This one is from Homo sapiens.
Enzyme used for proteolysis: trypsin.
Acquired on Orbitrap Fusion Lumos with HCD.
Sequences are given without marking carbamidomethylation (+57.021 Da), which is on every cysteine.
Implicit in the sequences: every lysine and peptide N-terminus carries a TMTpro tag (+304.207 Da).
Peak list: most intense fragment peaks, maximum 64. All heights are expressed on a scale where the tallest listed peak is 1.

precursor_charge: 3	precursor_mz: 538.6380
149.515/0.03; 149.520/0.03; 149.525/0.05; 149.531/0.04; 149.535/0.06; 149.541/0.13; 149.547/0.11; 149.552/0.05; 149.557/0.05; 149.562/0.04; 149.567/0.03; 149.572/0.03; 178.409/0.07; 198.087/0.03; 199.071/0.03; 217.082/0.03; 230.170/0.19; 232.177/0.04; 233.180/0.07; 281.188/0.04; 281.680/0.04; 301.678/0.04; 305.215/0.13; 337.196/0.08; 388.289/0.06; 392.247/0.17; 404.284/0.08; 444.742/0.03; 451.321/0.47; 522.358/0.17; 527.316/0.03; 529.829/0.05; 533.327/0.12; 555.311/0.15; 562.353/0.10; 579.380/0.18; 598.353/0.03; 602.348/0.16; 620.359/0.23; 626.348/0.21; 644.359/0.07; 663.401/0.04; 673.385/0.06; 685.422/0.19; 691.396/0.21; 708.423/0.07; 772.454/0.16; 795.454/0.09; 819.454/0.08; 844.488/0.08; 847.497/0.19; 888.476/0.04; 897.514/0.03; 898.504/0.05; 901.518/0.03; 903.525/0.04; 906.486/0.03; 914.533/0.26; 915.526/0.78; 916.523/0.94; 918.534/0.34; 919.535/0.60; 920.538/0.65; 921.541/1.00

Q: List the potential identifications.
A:
1. VESAQSEQK: high

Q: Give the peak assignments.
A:
- y2-NH3 2+, 281.680
- tag ion, 305.215
- b1, 404.284
- y1, 451.321
- b2, 533.327
- y2-NH3, 562.353
- y2, 579.380
- b3-H2O, 602.348
- b3, 620.359
- a4, 663.401
- b4-H2O, 673.385
- b4, 691.396
- y3, 708.423
- y4, 795.454
- b5, 819.454
- b6-H2O, 888.476
- b6, 906.486

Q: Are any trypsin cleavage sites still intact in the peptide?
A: It has none.

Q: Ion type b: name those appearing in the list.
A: b1, b2, b3, b4, b5 and b6.

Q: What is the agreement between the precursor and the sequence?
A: Error in ppm: +0.3 (calculated m/z 538.6379).